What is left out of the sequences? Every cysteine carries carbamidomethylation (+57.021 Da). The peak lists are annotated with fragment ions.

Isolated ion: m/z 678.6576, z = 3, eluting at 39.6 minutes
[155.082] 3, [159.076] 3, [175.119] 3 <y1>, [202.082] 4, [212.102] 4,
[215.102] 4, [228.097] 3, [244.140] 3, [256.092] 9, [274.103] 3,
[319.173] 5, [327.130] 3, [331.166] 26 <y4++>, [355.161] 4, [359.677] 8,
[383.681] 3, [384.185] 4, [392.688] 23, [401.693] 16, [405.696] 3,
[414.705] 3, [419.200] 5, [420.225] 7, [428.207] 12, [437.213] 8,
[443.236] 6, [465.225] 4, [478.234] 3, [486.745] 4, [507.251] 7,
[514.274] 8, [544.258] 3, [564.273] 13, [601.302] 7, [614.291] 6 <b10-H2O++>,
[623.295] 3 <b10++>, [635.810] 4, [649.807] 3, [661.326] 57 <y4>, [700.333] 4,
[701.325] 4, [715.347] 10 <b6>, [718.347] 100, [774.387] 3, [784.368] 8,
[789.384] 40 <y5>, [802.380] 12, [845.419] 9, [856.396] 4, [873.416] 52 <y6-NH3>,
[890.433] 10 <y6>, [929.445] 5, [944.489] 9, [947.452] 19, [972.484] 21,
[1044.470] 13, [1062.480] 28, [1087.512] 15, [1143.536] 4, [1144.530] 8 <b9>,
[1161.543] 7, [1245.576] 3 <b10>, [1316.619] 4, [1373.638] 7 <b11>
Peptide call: RVDTNEKDWTQWNWR
ID confidence: 90%
Next best: none close
Modified residues: none
Molecular formula: C90H128N28O27
Precursor error: +0.3 ppm
Explained intensity: 32%
Neutral mass: 2032.951 Da

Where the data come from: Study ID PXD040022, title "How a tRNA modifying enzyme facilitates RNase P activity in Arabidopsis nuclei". Sample: Nicotiana benthamiana. Sample conditions: material: leaves; extract: immunoprecipitation. Digested with trypsin. Source instrument: Q Exactive.